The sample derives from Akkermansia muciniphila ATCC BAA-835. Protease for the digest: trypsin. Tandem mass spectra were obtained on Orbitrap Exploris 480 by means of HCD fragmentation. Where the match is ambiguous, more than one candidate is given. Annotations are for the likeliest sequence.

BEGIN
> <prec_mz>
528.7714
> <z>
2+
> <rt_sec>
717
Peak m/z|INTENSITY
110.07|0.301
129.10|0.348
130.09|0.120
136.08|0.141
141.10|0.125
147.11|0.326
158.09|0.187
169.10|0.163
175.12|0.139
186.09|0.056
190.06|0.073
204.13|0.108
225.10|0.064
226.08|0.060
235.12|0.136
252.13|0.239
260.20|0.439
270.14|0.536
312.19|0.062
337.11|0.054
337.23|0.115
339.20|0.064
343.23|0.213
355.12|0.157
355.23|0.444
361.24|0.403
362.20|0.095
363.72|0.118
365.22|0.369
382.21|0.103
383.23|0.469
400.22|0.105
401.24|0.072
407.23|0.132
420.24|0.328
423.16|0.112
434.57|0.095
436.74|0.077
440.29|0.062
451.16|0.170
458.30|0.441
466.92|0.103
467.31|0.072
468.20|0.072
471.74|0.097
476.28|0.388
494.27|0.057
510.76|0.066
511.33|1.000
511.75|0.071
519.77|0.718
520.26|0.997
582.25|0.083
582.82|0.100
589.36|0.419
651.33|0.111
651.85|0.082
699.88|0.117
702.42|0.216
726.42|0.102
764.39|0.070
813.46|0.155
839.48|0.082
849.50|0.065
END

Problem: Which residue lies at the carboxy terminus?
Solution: Lysine (K).

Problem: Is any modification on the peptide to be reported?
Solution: Nope.

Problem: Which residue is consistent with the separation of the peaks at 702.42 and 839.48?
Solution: The distance between the peaks is 137.06, which fits the residue mass of histidine (H), 137.06.

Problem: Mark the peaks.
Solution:
y1: 147.11
y2: 204.13
y4: 362.20
y7: 702.42
y8: 839.48
y8²⁺: 420.24
y9²⁺: 471.74
b3: 355.12
b4: 468.20
b5: 582.25
y1-H2O: 129.10
y1-NH3: 130.09
b3-H2O: 337.11
a2: 190.06
p-H2O²⁺: 519.77
immonium H: 110.07

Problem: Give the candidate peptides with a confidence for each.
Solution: NCHINIGTGK - 90%

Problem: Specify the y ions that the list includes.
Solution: y1, y2, y4, y7, y8 and y9.

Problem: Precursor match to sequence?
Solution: Calculated m/z: 528.7664; error: +9.5 ppm.

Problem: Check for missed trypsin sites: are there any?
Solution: Zero missed sites.